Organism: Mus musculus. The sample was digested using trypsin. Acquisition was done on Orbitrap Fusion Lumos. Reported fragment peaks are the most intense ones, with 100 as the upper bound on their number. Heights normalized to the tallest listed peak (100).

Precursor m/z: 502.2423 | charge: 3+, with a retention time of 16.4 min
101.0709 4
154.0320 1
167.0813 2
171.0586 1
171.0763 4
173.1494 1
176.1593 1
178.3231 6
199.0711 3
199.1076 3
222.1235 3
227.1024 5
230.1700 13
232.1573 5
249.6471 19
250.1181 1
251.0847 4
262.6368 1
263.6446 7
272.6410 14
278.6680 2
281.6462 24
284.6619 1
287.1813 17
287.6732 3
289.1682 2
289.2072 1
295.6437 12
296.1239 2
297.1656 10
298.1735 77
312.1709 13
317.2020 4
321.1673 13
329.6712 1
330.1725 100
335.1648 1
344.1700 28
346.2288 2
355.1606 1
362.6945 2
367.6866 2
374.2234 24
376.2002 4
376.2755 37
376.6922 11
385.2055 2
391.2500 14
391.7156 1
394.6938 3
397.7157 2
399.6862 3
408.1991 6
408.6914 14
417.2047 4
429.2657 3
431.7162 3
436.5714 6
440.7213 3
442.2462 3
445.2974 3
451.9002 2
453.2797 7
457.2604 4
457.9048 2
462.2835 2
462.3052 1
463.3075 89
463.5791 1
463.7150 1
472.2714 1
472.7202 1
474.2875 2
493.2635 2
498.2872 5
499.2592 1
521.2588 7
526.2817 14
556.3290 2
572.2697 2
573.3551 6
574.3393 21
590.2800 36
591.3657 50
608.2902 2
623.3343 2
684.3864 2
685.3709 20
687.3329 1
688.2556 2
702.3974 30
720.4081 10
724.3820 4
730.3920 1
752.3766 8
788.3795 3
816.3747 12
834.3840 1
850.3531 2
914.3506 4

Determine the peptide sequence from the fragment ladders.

The precursor's neutral mass is 1503.705 Da, given m/z 502.2423 and charge 3+.

y ions in order from the C-terminus, measured from water plus a proton (19.018):
y1 376.2755: +357.2577 = K(+229.16)
y2 463.3075: +87.0320 = S
y3 591.3657: +128.0582 = Q
y4 720.4081: +129.0424 = E
Whole peptide (MH+) minus the last y ion: 784.30 = an unresolved gap

Beginning at a proton (1.007), read the b ions from the N-terminus:
b1 317.2020: +316.1947 = S with the terminal +229.16
b2 374.2234: +57.0214 = G
b3 521.2588: +147.0354 = M(+15.99)
b4 688.2556: +166.9968 = S(+79.97)
b6 914.3506: +226.0950 = a gap (could be E + P, in either order)
Subtract the last b ion from the whole peptide (MH+, less water): 572.35 = an unresolved gap

Between the cleavages of b 688.2556 and y 720.4081, by the precursor mass: 97.06 = P

Record: peptide [TMT6plex]-SGM[Oxidation]S[Phospho]PEQSK[TMT6plex], matched; mass 1503.705 Da, calculated.

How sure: high, 99%
Identified fragments: 376.2755 y1+ | 463.3075 y2+ | 232.1573 y2++ | 591.3657 y3+ | 720.4081 y4+ | 317.2020 b1+ | 374.2234 b2+ | 521.2588 b3+ | 688.2556 b4+ | 914.3506 b6+ | 445.2974 y2-H2O+ | 573.3551 y3-H2O+ | 574.3393 y3-NH3+ | 287.1813 y3-H2O++ | 287.6732 y3-NH3++ | 702.3974 y4-H2O+ | 457.2604 b3-CH4SO+ | 590.2800 b4-H3PO4+ | 687.3329 b5-H3PO4+ | 816.3747 b6-H3PO4+ | 850.3531 b6-CH4SO+ | 289.2072 a1+ | 346.2288 a2+ | 493.2635 a3+ | 355.1606 PEQ internal | 101.0709 imm(Q) | 230.1700 intact tag